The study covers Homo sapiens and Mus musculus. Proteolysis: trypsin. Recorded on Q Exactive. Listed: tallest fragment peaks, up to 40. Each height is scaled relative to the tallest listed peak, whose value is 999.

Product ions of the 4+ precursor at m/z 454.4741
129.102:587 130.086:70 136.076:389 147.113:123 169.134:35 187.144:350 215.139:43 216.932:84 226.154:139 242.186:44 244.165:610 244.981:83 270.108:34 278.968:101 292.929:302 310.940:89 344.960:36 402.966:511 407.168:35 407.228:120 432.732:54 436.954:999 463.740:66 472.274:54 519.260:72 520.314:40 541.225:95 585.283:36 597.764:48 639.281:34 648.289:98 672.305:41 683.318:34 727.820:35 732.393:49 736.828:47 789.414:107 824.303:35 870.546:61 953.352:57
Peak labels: y1 147.11; y2 244.17; y3 407.23; y4 520.31; y6 732.39; y7 789.41; y8^2 463.74; y10^2 585.28; y12^2 672.31; y13^2 736.83; b2 215.14; b4 472.27; b12^2 648.29; y1-H2O 129.10; y1-NH3 130.09; y2-H2O 226.15; y9-NH3^2 519.26; y13-H2O^2 727.82; b12-H2O^2 639.28; a2 187.14; internal-LK 242.19; internal-GPD 270.11; internal-HGPD 407.17; imm Y 136.08
Rank 1: TLKEACDQHGPDLYPK
ID confidence: 80%
Could also be: TLKEACDQHGPDIYPK, 20%
Precursor neutral mass: 1813.867 Da